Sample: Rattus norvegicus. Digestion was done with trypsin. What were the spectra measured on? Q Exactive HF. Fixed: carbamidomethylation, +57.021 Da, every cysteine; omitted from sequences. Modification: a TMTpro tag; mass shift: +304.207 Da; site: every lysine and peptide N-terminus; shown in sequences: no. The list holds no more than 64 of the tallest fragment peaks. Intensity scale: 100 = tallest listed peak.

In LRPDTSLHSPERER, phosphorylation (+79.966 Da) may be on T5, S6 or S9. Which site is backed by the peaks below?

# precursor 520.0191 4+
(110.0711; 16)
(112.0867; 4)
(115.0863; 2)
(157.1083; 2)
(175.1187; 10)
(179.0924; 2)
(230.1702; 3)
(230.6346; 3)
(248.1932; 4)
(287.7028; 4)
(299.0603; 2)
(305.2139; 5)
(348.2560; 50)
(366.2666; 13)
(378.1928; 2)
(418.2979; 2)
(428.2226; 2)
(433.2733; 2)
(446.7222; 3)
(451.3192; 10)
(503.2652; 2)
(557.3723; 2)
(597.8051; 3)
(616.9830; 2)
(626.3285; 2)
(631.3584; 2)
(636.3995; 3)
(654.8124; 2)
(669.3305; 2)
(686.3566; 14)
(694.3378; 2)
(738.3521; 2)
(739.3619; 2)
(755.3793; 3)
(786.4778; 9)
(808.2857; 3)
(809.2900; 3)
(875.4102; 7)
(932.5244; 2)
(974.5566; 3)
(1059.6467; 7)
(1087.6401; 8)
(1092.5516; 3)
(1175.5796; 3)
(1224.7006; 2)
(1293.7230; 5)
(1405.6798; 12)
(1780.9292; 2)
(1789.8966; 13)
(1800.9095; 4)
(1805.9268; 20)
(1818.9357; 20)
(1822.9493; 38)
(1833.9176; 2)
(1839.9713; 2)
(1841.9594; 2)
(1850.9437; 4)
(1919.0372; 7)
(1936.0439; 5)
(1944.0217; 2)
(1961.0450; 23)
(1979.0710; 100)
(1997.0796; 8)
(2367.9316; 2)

LRPDTSLHS[+79.9663]PERER, modified at S9. The ions b(6) at 974.5566, b(7) at 1087.6401 and b(8) at 1224.7006 fit S9 and not S6. b(6) at 974.5566, b(7) at 1087.6401 and b(8) at 1224.7006 will fit S9 but will not fit T5.

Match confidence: very high, 99%
Peaks accounted for:
  110.0711 H immonium
  112.0867 R-NH3 immonium
  157.1083 y(1)-H2O
  175.1187 y(1)
  230.6346 y(3)^2+
  287.7028 b(2)^2+
  305.2139 tag ion
  378.1928 y(6)-H3PO4^2+
  418.2979 b(1)
  446.7222 y(7)-H3PO4^2+
  503.2652 y(8)-H3PO4^2+
  557.3723 b(2)-NH3
  654.8124 y(11)-H3PO4^2+
  669.3305 y(5)-NH3
  686.3566 y(5)
  755.3793 y(6)-H3PO4
  786.4778 b(4)
  974.5566 b(6)
  1059.6467 a(7)
  1087.6401 b(7)
  1092.5516 y(9)-H3PO4
  1224.7006 b(8)
  1293.7230 b(9)-H3PO4
  1405.6798 y(12)-H3PO4